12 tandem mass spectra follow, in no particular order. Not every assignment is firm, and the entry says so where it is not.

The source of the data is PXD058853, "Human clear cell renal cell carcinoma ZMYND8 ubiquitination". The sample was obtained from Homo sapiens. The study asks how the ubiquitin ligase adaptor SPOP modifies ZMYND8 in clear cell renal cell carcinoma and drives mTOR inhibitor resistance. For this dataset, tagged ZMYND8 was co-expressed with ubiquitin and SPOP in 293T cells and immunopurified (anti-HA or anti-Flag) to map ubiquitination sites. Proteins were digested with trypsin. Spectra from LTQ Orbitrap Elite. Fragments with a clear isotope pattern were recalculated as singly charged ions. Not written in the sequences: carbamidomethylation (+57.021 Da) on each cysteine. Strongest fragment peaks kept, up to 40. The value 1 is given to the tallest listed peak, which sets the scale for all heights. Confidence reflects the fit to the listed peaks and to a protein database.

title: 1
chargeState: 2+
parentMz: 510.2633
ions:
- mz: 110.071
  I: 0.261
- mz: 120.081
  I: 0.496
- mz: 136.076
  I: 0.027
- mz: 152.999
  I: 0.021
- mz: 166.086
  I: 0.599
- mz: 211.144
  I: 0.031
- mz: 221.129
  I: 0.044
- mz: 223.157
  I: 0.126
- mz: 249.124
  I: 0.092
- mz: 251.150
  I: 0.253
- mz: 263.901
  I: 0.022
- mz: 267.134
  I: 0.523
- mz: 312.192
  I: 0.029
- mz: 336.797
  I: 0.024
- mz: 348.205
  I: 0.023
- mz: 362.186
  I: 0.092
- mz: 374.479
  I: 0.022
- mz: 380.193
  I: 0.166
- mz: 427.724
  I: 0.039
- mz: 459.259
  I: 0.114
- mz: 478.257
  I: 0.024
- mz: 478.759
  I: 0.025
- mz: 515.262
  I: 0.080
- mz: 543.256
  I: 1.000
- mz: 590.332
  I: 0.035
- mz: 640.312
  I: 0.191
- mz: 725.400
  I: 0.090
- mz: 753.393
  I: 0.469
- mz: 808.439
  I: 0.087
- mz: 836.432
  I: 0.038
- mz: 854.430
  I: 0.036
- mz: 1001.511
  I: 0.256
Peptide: SKGYGFITF
Estimated probability: 70%
Could also be: none found
Ions assigned: y1 at 166.086; y2 at 267.134; b6 at 640.312; b7 at 753.393; b8^2 at 427.724; y2-H2O at 249.124; b8-H2O at 836.432; a7 at 725.400; immonium F at 120.081; immonium Y at 136.076

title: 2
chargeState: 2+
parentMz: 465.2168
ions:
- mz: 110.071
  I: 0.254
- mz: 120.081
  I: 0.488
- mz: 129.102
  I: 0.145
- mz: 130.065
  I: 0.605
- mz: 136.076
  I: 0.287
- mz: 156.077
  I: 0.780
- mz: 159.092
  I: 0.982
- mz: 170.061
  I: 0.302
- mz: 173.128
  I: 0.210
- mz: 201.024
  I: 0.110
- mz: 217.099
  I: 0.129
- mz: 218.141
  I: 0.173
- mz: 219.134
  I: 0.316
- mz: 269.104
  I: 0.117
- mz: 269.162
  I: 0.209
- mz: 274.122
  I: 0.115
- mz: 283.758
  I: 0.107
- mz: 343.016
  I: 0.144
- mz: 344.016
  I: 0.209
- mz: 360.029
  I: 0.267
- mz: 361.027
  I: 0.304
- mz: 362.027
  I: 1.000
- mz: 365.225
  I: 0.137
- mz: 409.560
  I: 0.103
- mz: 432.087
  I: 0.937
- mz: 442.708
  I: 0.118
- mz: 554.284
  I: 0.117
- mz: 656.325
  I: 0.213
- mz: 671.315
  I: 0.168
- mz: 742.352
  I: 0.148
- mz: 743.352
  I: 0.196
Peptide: WSWGGSLH
Estimated probability: 95%
Could also be: none found
Ions assigned: y1 at 156.077; y2 at 269.162; y6 at 656.325; y7 at 743.352; b2 at 274.122; immonium H at 110.071; immonium W at 159.092

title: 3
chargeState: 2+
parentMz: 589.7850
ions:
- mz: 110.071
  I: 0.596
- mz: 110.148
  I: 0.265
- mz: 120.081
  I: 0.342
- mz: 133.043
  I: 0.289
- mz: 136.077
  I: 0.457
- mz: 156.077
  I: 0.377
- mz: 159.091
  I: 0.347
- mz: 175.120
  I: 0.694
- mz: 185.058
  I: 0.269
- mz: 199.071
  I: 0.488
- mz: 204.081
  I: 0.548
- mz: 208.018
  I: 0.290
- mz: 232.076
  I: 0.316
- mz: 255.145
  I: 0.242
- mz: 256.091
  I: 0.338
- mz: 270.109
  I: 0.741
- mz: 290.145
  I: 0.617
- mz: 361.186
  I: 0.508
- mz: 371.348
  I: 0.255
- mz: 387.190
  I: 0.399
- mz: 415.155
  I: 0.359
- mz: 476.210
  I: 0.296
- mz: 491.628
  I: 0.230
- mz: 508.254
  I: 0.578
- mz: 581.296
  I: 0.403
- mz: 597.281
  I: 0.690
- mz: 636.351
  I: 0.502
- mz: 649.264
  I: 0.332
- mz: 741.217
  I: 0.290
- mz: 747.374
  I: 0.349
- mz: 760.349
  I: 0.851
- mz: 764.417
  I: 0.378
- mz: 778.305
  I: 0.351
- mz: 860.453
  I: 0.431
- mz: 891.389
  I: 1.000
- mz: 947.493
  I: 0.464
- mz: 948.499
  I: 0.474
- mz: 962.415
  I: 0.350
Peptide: CASLQ[-17.0265]KFGER
Estimated probability: 30%
Could also be: CASIQ[-17.0265]KFGER (confidence 30%)
Ions assigned, taking the likeliest candidate: y1 at 175.120; y3 at 361.186; y4 at 508.254; y5 at 636.351; y6 at 747.374; y7 at 860.453; y8 at 947.493; b2 at 232.076; a1 at 133.043; a2 at 204.081; immonium F at 120.081; y8+i at 948.499

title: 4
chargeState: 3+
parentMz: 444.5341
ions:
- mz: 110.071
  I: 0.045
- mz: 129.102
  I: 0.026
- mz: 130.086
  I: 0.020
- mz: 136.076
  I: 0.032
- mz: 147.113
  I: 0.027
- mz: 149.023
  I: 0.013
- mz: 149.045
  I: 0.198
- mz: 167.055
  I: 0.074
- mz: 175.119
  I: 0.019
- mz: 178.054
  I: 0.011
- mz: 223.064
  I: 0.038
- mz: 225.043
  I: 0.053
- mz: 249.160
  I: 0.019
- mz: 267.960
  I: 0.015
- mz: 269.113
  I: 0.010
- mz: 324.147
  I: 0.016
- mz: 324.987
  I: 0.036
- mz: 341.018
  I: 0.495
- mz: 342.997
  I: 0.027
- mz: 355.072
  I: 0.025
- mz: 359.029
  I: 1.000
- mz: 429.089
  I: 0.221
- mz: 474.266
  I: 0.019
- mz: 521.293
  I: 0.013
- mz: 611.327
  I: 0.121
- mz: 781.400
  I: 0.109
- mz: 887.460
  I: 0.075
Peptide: WHDQDETSSVK
Estimated probability: 80%
Could also be: none found
Ions assigned: y1 at 147.113; y5 at 521.293; b2 at 324.147; y1-H2O at 129.102; y1-NH3 at 130.086; immonium H at 110.071

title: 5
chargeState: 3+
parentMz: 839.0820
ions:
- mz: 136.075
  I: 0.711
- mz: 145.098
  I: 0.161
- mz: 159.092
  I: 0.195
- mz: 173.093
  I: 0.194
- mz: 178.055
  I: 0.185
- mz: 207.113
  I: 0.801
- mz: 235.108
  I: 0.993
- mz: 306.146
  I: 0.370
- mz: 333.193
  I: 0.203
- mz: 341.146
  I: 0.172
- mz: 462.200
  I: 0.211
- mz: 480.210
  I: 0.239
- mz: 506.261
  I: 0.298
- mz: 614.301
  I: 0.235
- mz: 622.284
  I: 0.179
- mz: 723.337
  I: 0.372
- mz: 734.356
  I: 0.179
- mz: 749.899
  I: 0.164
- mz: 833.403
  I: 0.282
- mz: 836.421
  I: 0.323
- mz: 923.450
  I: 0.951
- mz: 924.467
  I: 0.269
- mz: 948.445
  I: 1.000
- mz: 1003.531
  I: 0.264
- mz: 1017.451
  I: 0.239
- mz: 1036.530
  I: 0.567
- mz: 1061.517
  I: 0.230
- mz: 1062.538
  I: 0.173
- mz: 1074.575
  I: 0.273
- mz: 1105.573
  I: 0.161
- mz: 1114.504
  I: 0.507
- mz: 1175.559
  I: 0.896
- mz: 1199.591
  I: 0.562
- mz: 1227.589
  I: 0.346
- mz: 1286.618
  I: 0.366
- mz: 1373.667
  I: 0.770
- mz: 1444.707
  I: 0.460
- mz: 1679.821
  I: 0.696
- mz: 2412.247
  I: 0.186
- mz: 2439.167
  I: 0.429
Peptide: TADN[+0.9840]ATKNAEPLINLDVNNPDFK
Estimated probability: 45%
Could also be: TADNATKN[+0.9840]AEPLINLDVNNPDFK (confidence 40%)
Ions assigned, taking the likeliest candidate: y4 at 506.261; y6 at 734.356; y8 at 948.445; y9 at 1061.517; y10 at 1175.559; y13^2 at 749.899; b2 at 173.093; b10 at 1017.451; b11 at 1114.504; b12 at 1227.589; b12^2 at 614.301; y20-H2O^2 at 1105.573; a2 at 145.098; a12 at 1199.591

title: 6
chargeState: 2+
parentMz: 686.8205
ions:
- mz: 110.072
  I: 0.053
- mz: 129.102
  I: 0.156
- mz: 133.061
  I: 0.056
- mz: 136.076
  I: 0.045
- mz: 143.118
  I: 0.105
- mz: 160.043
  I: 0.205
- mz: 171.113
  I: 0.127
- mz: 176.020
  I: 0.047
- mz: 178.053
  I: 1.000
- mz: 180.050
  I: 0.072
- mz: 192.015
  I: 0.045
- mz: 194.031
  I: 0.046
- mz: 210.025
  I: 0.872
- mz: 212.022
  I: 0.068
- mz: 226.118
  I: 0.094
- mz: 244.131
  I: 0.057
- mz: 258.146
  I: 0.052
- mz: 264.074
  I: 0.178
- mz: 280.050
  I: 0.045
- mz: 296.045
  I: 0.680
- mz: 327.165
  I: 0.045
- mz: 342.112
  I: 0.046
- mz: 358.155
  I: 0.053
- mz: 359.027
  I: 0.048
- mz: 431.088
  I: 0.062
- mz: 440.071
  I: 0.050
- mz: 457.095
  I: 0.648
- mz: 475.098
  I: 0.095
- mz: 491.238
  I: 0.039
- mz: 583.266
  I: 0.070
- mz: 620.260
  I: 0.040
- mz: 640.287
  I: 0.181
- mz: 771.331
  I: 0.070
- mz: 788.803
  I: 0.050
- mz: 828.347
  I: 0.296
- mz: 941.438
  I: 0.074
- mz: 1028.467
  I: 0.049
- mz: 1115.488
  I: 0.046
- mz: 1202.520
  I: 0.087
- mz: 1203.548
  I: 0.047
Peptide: VASSSLGMGPQHAM
Estimated probability: 99%
Could also be: none found
Ions assigned: y3 at 358.155; y5 at 583.266; y6 at 640.287; y7 at 771.331; y8 at 828.347; y9 at 941.438; y10 at 1028.467; y11 at 1115.488; y12 at 1202.520; b2 at 171.113; b3 at 258.146; b4-H2O at 327.165; a2 at 143.118; immonium H at 110.072

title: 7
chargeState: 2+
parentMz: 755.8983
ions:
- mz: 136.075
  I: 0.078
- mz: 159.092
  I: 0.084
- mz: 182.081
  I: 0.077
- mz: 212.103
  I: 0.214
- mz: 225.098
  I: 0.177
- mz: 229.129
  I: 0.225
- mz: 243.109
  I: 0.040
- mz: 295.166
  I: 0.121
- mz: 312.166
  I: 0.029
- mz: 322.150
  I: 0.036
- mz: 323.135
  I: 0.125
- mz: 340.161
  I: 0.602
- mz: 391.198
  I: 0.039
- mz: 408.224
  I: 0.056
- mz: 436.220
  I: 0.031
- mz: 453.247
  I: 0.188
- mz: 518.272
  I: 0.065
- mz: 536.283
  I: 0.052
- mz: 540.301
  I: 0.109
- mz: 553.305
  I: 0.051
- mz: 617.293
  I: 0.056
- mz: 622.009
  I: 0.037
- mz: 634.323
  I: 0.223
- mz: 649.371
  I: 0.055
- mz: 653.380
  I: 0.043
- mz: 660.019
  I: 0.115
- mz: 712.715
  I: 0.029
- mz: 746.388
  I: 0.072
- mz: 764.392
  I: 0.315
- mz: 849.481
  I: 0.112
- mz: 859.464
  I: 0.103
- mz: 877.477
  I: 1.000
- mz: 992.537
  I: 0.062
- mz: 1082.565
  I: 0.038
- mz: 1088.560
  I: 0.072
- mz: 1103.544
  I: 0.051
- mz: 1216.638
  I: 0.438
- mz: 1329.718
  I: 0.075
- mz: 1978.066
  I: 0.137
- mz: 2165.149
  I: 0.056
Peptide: SHPTILDIPNQLY
Estimated probability: 99%
Could also be: none found
Ions assigned: y1 at 182.081; y2 at 295.166; y5 at 634.323; b2 at 225.098; b3 at 322.150; b5 at 536.283; b6 at 649.371; b7 at 764.392; b8 at 877.477; b10 at 1088.560; b11 at 1216.638; b12 at 1329.718; y5-NH3 at 617.293; b5-H2O at 518.272; b7-H2O at 746.388; b8-H2O at 859.464; a8 at 849.481; internal-PN at 212.103; internal-NQ at 243.109; internal-PNQ at 340.161; internal-IPNQ at 453.247; internal-PTILD at 540.301; immonium Y at 136.075

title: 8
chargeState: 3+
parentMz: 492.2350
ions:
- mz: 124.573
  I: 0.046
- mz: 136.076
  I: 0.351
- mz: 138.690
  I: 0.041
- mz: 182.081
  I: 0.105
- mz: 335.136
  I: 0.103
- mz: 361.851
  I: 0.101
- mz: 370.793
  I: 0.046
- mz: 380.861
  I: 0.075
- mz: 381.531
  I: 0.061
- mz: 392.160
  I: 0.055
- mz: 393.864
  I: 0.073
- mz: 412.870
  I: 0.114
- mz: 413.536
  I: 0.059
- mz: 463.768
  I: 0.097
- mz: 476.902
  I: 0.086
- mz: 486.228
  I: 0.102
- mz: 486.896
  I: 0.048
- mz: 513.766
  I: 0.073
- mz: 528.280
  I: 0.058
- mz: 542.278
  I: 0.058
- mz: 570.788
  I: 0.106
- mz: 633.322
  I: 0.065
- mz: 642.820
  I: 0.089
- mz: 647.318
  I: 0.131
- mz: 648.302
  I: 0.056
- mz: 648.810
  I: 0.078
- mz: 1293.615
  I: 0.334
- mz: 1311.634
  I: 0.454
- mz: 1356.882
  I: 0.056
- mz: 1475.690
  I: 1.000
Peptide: not identified

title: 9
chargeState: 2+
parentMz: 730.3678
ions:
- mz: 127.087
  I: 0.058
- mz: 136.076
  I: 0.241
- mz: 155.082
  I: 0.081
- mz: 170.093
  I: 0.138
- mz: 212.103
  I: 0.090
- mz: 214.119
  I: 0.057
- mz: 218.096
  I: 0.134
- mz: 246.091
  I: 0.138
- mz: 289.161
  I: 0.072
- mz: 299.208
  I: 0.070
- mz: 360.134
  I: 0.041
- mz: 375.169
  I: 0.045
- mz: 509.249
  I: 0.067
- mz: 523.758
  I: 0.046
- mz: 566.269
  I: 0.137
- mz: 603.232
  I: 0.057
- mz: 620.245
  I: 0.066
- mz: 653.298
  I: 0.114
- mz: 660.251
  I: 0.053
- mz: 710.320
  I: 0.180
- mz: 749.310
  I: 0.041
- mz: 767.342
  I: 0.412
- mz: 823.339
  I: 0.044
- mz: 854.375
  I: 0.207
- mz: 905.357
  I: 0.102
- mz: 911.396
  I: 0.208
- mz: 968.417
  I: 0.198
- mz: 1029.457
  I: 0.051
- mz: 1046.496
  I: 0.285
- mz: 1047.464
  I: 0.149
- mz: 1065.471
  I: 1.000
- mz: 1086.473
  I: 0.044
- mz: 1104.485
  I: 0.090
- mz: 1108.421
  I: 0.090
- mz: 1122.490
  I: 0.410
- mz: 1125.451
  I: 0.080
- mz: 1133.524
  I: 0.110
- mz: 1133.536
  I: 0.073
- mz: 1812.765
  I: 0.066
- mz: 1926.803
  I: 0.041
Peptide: VGGLSPDTSEEQIK
Estimated probability: 60%
Could also be: none found
Ions assigned: y9 at 1046.496; y9^2 at 523.758; y10 at 1133.536; b3 at 214.119; y9-NH3 at 1029.457

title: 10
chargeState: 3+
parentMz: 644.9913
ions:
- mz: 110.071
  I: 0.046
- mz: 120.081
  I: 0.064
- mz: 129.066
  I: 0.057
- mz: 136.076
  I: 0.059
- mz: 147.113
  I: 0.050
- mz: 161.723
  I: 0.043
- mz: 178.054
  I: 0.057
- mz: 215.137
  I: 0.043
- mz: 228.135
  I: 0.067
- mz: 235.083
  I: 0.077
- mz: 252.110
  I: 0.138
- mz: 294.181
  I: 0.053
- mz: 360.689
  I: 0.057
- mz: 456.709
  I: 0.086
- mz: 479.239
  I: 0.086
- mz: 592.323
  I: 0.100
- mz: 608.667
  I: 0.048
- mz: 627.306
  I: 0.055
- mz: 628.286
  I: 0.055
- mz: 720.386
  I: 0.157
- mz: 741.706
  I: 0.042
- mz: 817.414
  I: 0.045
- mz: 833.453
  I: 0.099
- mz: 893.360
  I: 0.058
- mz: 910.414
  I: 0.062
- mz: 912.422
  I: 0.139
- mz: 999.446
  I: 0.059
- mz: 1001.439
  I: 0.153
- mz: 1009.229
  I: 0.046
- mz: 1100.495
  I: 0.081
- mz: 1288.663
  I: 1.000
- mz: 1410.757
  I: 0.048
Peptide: NHNILQIVDVCHDVEK
Estimated probability: 99%
Could also be: none found
Ions assigned: y1 at 147.113; y5 at 627.306; y8 at 1001.439; y9 at 1100.495; b2 at 252.110; b4 at 479.239; b5 at 592.323; b6 at 720.386; b6^2 at 360.689; b7 at 833.453; b2-NH3 at 235.083; b11-H2O at 1288.663; internal-NI at 228.135; immonium H at 110.071

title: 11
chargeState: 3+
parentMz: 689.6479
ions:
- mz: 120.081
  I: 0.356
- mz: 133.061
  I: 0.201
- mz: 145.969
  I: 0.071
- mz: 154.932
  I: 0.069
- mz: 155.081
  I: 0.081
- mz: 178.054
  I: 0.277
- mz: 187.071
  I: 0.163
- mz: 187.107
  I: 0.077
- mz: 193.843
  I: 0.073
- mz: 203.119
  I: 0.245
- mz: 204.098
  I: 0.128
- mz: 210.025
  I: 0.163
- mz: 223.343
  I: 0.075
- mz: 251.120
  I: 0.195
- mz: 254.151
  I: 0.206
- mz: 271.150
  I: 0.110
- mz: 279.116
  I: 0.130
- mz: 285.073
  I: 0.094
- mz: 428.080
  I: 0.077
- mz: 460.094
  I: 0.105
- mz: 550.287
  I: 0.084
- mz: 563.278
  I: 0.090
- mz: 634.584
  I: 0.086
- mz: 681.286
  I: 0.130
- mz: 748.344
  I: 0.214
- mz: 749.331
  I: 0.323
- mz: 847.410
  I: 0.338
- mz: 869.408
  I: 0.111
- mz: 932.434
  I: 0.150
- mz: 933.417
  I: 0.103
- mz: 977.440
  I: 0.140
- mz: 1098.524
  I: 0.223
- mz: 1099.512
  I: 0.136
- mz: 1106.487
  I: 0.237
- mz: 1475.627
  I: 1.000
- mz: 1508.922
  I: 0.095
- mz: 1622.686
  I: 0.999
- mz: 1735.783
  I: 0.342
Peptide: NRPPHVCPECGGNFLQAN
Estimated probability: 90%
Could also be: none found
Ions assigned: y1 at 133.061; y2 at 204.098; b2 at 271.150; b12^2 at 681.286; b13 at 1475.627; b14 at 1622.686; b15 at 1735.783; b16^2 at 932.434; y2-NH3 at 187.071; immonium F at 120.081

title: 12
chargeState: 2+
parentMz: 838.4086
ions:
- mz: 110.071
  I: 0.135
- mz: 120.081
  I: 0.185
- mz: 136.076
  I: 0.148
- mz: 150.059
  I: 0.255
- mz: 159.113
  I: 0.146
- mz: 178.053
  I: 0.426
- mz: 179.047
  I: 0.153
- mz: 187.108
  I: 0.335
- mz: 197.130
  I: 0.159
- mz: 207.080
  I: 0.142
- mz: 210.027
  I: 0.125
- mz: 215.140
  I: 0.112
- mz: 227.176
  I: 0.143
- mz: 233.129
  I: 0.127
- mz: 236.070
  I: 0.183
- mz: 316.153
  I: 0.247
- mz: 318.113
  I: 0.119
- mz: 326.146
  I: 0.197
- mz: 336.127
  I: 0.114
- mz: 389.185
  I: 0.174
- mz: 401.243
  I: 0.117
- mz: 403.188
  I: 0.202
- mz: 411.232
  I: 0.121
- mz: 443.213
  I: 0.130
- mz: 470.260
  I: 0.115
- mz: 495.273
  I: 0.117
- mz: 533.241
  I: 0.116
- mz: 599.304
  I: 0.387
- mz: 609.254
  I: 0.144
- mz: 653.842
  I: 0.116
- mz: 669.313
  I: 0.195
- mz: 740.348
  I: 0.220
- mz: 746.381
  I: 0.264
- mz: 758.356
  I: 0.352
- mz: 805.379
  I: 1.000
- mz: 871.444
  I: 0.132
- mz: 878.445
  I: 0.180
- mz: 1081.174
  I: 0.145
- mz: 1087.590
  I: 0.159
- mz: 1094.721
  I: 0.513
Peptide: SVELEEALPVTTAEGM
Estimated probability: 99%
Could also be: none found
Ions assigned: y1 at 150.059; y2 at 207.080; y3 at 336.127; y6 at 609.254; y8 at 805.379; b2 at 187.108; b3 at 316.153; b7 at 758.356; b8 at 871.444; y3-H2O at 318.113; b6-H2O at 669.313; b7-H2O at 740.348; a2 at 159.113; internal-PV at 197.130; internal-LEEA at 443.213; internal-PVTTA at 470.260; internal-PVTTAE at 599.304